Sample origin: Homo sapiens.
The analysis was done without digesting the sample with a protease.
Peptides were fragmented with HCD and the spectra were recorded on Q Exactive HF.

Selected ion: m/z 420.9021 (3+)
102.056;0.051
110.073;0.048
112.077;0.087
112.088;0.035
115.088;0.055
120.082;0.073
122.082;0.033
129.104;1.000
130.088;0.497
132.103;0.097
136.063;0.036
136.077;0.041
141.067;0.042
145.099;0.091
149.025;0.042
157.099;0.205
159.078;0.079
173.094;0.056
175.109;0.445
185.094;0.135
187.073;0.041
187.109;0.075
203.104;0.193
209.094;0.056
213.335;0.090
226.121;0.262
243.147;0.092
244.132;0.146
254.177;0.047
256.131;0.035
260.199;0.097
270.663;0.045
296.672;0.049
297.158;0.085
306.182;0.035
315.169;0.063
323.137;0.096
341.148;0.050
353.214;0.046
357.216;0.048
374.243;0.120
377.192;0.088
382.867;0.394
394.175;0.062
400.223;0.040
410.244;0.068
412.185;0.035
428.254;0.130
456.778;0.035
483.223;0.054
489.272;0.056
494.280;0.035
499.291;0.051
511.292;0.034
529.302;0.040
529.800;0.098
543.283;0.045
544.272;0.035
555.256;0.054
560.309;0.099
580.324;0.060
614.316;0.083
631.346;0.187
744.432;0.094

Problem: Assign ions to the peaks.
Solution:
132.103 y1+
260.199 y2+
374.243 y3+
489.272 y4+
560.309 y5+
631.346 y6+
744.432 y7+
494.280 y9++
529.800 y10++
580.324 y11++
203.104 b2+
357.216 y3-NH3+
543.283 y5-NH3+
614.316 y6-NH3+
428.254 y8-NH3++
185.094 b2-H2O+
256.131 b3-H2O+
175.109 a2+
315.169 ADK internal

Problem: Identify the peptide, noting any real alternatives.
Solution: TTADKIAADNKL
P(correct): 0.99
Could also be: none in contention